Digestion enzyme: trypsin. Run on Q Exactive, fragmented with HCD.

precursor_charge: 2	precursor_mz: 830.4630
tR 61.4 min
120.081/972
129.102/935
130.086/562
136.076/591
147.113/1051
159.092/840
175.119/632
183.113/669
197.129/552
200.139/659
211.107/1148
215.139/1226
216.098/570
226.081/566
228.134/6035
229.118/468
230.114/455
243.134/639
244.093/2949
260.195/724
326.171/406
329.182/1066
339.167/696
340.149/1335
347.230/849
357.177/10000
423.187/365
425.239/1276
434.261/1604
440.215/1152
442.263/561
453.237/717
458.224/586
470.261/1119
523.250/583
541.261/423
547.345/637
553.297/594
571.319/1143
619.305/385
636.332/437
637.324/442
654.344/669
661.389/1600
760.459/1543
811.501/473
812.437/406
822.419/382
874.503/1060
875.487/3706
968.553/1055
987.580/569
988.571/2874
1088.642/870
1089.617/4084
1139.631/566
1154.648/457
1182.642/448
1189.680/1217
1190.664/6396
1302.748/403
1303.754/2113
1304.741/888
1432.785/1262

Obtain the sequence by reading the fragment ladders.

Neutral precursor mass: 1658.911 Da, from m/z 830.4630 at charge 2+.

The y ladder begins at 19.018 (water plus a proton) and is read from the C-terminus:
y1 147.113: +128.095 = K
y2 260.195: +113.082 = L/I
y3 347.230: +87.035 = S
y4 434.261: +87.031 = S
y5 547.345: +113.084 = L/I
y6 661.389: +114.044 = N
y7 760.459: +99.070 = V
y8 875.487: +115.028 = perhaps D
y9 988.571: +113.084 = L/I
y10 1089.617: +101.046 = T
y11 1190.664: +101.047 = T
y12 1303.754: +113.090 = L/I
y13 1432.785: +129.031 = E
What is left from the last y ion to MH+: 227.13 = a gap (could be A + R, or L/I + N, or Q + V, in either order)

We read the b series from the N-terminus, starting from a proton (1.007):
b2 228.134: +227.127 = a gap (could be A + R, or L/I + N, or Q + V, in either order)
b3 357.177: +129.043 = E
b4 470.261: +113.084 = L/I

These singly charged ions give only part of the sequence: <227.127>ELTTL<115.028>VNLSSLK. Leu and Ile weigh the same, so both are written L.

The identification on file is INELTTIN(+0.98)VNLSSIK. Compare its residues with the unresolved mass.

IN accounts for the 227.127 gap (calc. 227.127).
N(+0.98) accounts for the 115.028 gap (calc. 115.027).
Its calculated mass is 1658.909 Da, and the precursor gives 1658.911.

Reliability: near certain
Fragment annotation: 147.113 = y1, 260.195 = y2, 347.230 = y3, 434.261 = y4, 547.345 = y5, 661.389 = y6, 760.459 = y7, 875.487 = y8, 988.571 = y9, 1089.617 = y10, 1190.664 = y11, 1303.754 = y12, 1432.785 = y13, 228.134 = b2, 357.177 = b3, 470.261 = b4, 129.102 = y1-H2O, 130.086 = y1-NH3, 211.107 = b2-NH3, 339.167 = b3-H2O, 340.149 = b3-NH3, 453.237 = b4-NH3, 553.297 = b5-H2O, 654.344 = b6-H2O, 200.139 = a2, 329.182 = a3, 442.263 = a4, 197.129 = int(LT-H2O), 215.139 = int(LT), 216.098 = int(NE-CO), 226.081 = int(NE-H2O), 229.118 = int(IN(+0.98)), 243.134 = int(EL), 244.093 = int(NE), 458.224 = int(NELT)